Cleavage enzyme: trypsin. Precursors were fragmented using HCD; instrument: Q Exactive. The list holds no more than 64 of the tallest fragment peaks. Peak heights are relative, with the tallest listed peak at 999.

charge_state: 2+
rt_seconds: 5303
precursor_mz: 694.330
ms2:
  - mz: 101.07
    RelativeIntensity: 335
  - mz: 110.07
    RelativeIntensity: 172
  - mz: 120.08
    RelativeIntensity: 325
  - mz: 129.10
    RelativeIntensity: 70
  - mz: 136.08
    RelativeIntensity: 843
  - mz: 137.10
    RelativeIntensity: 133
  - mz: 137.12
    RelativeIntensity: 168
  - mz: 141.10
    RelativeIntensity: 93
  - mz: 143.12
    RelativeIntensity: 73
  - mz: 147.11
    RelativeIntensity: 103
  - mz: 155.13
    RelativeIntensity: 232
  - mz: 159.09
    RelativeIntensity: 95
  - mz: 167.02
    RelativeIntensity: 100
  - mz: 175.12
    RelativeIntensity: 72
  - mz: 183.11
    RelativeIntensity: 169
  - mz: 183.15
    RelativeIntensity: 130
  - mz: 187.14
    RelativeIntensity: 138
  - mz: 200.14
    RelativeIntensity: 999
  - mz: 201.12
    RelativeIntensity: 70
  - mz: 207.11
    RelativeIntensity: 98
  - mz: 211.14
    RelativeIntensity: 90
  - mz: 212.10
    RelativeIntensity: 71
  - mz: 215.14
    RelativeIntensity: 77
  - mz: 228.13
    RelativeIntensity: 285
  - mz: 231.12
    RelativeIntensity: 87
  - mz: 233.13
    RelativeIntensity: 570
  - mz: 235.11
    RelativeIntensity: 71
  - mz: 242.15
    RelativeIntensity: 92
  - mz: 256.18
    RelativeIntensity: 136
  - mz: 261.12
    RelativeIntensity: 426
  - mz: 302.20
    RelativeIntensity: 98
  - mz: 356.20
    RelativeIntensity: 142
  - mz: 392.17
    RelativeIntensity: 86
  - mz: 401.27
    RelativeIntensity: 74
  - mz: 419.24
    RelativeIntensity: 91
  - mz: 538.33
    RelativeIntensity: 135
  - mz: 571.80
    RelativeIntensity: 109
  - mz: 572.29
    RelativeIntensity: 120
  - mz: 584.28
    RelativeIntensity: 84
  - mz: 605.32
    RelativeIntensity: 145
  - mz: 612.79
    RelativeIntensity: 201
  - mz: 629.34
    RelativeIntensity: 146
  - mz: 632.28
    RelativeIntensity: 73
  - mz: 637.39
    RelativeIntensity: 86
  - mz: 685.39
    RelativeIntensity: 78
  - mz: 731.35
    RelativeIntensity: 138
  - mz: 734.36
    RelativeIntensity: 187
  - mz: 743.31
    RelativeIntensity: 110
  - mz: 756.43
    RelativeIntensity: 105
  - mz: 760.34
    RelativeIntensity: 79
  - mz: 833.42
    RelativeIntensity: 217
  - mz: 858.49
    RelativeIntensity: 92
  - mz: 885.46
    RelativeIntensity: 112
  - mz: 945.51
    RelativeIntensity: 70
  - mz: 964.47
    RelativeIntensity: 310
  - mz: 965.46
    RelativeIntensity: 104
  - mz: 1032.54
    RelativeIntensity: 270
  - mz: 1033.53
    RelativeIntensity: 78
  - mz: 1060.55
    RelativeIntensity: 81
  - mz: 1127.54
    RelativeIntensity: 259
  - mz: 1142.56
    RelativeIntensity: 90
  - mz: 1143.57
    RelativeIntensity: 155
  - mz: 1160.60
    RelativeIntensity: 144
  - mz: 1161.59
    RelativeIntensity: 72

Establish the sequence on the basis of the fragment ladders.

The precursor ion (m/z 694.330, charge 2+) has a neutral mass of 1386.645 Da.

Series: y; read from: C-terminus; start: water plus a proton (19.018):
y1 155.13: +136.11 = K(+8.01)
y2 256.18: +101.05 = T
y3 419.24: +163.06 = Y
y4 605.32: +186.08 = W
y5 734.36: +129.04 = E
y6 833.42: +99.06 = V
y7 964.47: +131.05 = M
y8 1127.54: +163.07 = Y
Step from the last y ion to MH+: 260.11 = a mass that would fit L/I + M(+15.99), or P + Y

What the steps support is (260.11 Da)YMVEWYTK(+8); they leave the rest open.

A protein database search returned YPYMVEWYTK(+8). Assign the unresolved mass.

260.11: YP, 260.116 by calculation
The peptide's calculated mass is 1386.641 Da.

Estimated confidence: confident
Marked peaks: Imm-Y = 136.08; y1-H2O = 137.12; y1 = 155.13; Imm-W = 159.09; a2 = 233.13; y2 = 256.18; b2 = 261.12; int(PYM) = 392.17; y3 = 419.24; y4 = 605.32; y9^2+ = 612.79; y5 = 734.36; y6 = 833.42; y7 = 964.47; y8 = 1127.54